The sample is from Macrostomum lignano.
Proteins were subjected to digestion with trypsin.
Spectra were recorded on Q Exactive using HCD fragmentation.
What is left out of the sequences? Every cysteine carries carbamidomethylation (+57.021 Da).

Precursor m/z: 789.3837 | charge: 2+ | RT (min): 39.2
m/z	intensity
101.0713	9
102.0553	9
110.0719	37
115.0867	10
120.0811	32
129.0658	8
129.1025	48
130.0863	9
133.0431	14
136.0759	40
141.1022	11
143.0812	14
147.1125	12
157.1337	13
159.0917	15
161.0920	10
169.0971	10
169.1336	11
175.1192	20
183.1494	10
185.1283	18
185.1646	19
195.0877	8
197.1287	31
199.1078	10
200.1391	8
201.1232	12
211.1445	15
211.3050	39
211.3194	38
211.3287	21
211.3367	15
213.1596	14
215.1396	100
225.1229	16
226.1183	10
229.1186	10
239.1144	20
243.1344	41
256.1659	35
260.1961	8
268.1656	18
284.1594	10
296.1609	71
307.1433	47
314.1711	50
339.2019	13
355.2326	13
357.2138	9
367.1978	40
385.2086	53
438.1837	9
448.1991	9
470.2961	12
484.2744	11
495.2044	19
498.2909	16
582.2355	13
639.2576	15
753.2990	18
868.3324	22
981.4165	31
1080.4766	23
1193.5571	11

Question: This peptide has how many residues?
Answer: 15 amino acid residues.

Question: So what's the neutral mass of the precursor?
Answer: 1576.753 Da, the result of (m/z minus 1.00728) times 2.

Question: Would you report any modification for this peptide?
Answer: None.

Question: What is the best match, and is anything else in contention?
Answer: EIAALVIDNGSGMCK (99%)

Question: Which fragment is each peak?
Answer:
* 147.11 = y1+
* 307.14 = y2+
* 438.18 = y3+
* 495.20 = y4+
* 582.24 = y5+
* 639.26 = y6+
* 753.30 = y7+
* 868.33 = y8+
* 981.42 = y9+
* 1080.48 = y10+
* 1193.56 = y11+
* 243.13 = b2+
* 314.17 = b3+
* 385.21 = b4+
* 498.29 = b5+
* 129.10 = y1-H2O+
* 130.09 = y1-NH3+
* 225.12 = b2-H2O+
* 296.16 = b3-H2O+
* 367.20 = b4-H2O+
* 102.06 = a1+
* 215.14 = a2+
* 357.21 = a4+
* 470.30 = a5+
* 115.09 = int. AA-CO
* 143.08 = int. AA
* 157.13 = int. IA-CO
* 185.13 = int. IA
* 185.16 = int. LV-CO
* 201.12 = int. ID-CO
* 213.16 = int. LV
* 229.12 = int. ID
* 256.17 = int. IAA
* 355.23 = int. AALV
* 133.04 = immonium C(cam)